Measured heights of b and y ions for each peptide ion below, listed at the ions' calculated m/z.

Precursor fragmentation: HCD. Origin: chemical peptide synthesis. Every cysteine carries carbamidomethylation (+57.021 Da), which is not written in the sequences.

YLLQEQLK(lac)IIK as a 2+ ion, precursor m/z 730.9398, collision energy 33
> 147.1128 33.9 y_1
> 260.1969 26.6 y_2
> 277.1547 100.0 b_2
> 373.2809 20.5 y_3
> 390.2387 8.3 b_3
> 407.7735 1.6 y_6 2+
> 518.2973 3.0 b_4
> 536.3240 2.6 y_8 2+
> 573.3970 32.6 y_4
> 592.8661 1.6 y_9 2+
> 647.3399 1.7 b_5
> 686.4811 18.2 y_5
> 775.3985 2.1 b_6
> 814.5397 22.5 y_6
> 888.4825 1.9 b_7
> 943.5823 69.7 y_7
> 1071.6409 46.6 y_8
> 1184.7249 51.8 y_9
> 1297.8090 3.1 y_10

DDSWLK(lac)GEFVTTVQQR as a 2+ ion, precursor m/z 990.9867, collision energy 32
> 175.1190 14.0 y_1
> 231.0612 5.4 b_2
> 303.1775 10.6 y_2
> 318.0932 17.5 b_3
> 431.2361 34.3 y_3
> 502.2220 4.1 b_8 2+
> 504.1725 18.1 b_4
> 530.3045 13.0 y_4
> 617.2566 15.2 b_5
> 625.2904 0.5 b_10 2+
> 631.3522 20.8 y_5
> 682.8621 1.0 y_11 2+
> 726.3381 0.6 b_12 2+
> 732.3999 43.8 y_6
> 739.4041 0.1 y_12 2+
> 775.8723 0.3 b_13 2+
> 817.3727 6.7 b_6
> 831.4683 22.3 y_7
> 874.3941 1.9 b_7
> 875.9598 0.2 y_14 2+
> 978.5367 38.5 y_8
> 1003.4367 4.6 b_8
> 1107.5793 13.5 y_9
> 1150.5051 0.9 b_9
> 1164.6007 100.0 y_10
> 1249.5735 0.4 b_10
> 1350.6212 0.8 b_11
> 1364.7168 38.5 y_11
> 1477.8009 13.2 y_12
> 1663.8802 0.9 y_13
> 1750.9122 0.1 y_14
> 1806.8545 0.2 b_15

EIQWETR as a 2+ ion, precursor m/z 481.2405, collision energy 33
> 175.1190 58.5 y_1
> 243.1339 10.7 b_2
> 276.1666 61.1 y_2
> 405.2092 42.5 y_3
> 591.2885 100.0 y_4
> 719.3471 70.2 y_5